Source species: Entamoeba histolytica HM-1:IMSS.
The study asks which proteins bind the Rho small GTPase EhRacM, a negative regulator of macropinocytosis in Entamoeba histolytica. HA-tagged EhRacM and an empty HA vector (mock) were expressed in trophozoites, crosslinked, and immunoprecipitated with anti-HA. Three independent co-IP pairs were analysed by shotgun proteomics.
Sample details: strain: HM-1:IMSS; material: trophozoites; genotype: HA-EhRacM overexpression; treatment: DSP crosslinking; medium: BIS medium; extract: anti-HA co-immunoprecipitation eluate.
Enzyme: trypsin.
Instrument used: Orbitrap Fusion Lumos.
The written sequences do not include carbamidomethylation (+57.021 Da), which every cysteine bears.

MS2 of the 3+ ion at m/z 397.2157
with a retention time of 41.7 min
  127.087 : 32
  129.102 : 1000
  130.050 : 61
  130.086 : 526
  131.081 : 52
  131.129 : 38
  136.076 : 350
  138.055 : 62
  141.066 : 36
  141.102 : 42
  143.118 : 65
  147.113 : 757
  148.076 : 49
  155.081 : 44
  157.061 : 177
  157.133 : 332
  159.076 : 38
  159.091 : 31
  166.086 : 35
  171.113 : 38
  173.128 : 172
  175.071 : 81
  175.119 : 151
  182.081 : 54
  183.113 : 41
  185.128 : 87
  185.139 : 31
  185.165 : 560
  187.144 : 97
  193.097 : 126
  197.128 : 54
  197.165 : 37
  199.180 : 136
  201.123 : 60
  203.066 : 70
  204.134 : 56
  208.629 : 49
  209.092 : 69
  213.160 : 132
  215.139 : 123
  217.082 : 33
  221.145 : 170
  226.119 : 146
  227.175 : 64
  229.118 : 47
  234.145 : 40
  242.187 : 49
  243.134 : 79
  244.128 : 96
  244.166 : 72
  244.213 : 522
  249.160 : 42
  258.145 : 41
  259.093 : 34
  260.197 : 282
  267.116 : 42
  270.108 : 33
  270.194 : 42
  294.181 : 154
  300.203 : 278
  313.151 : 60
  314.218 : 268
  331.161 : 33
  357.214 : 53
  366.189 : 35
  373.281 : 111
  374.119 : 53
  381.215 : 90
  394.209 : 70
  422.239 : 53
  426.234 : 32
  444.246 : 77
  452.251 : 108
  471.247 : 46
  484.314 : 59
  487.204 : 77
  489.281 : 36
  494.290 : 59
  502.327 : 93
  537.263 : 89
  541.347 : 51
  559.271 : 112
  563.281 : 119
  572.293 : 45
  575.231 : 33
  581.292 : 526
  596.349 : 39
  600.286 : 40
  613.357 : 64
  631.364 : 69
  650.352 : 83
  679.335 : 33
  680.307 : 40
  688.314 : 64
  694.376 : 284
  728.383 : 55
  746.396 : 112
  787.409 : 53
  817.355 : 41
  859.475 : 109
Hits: {"SDKIDEEIIK": "confident, 99%"}
Modified residues: none
Formula: C51H88N12O20
Bonds covered: 8 of 9
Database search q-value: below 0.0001
Measured neutral mass: 1188.625 Da
Peak labels:
m/z 129.102: y1-H2O
m/z 130.086: y1-NH3
m/z 147.113: y1
m/z 166.086: b3++
m/z 175.071: a2
m/z 187.144: y3++
m/z 203.066: b2
m/z 242.187: y2-H2O
m/z 260.197: y2
m/z 313.151: b3-H2O
m/z 331.161: b3
m/z 357.214: internal-DKI
m/z 373.281: y3
m/z 374.119: internal-DEE
m/z 426.234: b4-H2O
m/z 444.246: b4
m/z 484.314: y4-H2O
m/z 487.204: internal-IDEE
m/z 494.290: y8++
m/z 502.327: y4
m/z 559.271: b5
m/z 613.357: y5-H2O
m/z 631.364: y5
m/z 688.314: b6
m/z 728.383: y6-H2O
m/z 746.396: y6
m/z 817.355: b7
m/z 859.475: y7